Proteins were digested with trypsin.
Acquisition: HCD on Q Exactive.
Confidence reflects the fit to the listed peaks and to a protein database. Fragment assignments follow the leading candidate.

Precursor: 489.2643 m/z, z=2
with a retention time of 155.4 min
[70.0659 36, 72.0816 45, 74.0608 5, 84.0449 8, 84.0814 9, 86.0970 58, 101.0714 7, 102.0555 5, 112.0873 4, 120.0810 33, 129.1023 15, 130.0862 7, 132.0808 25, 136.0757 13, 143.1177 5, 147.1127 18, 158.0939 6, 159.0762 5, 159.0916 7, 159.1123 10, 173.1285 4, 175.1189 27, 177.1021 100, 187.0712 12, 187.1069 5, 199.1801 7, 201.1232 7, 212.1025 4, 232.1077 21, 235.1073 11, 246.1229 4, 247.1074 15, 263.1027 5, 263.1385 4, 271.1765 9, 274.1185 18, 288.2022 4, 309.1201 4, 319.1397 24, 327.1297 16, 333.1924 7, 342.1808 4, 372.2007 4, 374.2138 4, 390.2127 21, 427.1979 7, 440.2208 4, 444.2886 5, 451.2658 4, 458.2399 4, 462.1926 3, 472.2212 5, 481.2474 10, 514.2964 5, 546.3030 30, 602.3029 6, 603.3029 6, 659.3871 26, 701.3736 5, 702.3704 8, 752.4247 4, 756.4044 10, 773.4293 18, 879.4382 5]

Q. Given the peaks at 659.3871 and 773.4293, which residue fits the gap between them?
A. A residue mass of 114.0429, that of asparagine (N), matches the observed gap of 114.0422.

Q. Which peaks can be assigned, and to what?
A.
147.1127: y1 +K
333.1924: y2 +W
390.2127: y3 +G
546.3030: y5 +GV
659.3871: y6 +L
773.4293: y7 +N
319.1397: b2 +(+57.02)-FN
129.1023: y1-H2O
130.0862: y1-NH3
372.2007: y3-H2O
756.4044: y7-NH3
472.2212: b4-NH3
177.1021: a1
72.0816: imm. V
84.0814: imm. K-NH3
86.0970: imm. L/I
120.0810: imm. F
159.0916: imm. W

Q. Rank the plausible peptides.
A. (+57.02)-FNLGVGWK, 90%

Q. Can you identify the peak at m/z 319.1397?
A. The identity of the m/z 319.1397 peak is b2: the first 2 residues (FN), charge 1+.

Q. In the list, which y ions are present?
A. y1, y2, y3, y5, y6 and y7.

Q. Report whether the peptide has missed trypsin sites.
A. Missed cleavages: none.